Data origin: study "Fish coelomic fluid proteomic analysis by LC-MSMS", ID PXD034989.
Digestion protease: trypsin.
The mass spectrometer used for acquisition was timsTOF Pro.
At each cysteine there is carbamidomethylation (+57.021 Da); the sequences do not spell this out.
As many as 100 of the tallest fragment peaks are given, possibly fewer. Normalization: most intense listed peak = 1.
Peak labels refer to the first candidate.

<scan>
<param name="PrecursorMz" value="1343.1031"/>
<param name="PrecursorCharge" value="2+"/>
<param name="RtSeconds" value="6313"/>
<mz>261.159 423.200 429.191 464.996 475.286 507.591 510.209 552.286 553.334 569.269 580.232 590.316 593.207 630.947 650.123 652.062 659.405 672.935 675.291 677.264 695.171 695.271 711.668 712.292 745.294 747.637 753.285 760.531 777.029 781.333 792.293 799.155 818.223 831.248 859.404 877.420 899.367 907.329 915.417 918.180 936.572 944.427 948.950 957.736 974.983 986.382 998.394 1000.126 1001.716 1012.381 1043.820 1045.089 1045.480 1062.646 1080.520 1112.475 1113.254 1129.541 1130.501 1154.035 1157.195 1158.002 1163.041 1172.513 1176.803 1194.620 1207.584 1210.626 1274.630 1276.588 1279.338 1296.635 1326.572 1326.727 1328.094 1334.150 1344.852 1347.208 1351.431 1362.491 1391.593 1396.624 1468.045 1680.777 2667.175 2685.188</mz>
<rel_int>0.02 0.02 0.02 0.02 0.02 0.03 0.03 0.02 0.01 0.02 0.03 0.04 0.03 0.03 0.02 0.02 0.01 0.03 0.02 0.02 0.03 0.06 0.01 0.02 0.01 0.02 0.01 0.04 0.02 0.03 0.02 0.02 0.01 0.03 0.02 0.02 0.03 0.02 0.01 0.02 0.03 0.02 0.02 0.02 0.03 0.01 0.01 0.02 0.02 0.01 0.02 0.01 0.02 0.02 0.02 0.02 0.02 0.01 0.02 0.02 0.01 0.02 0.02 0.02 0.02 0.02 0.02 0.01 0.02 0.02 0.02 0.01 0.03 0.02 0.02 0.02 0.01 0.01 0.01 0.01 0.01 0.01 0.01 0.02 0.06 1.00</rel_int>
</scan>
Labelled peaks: 261.159 = y2, 475.286 = y4, 580.232 = b5-17, 590.316 = y5, 695.271 = b6-17, 712.292 = b6, 859.404 = y8-18, 877.420 = y8, 899.367 = b8-17, 1112.475 = b10-17, 1154.035 = y21^2+, 1207.584 = y11, 1276.588 = y12-18, 1391.593 = b12, 2685.188 = p
Candidate: QSYFADGFNVDFSQTTESADTINK, probability 90%
Modifications: none; Theoretical neutral mass: 2684.1878 Da; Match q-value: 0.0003; Neutral mass: 2684.192 Da; Residues the ladder does not order: Q1-Y3, F4-D6, G7-F12, Q14-T16, E17-A19, T21-I22, N23-K24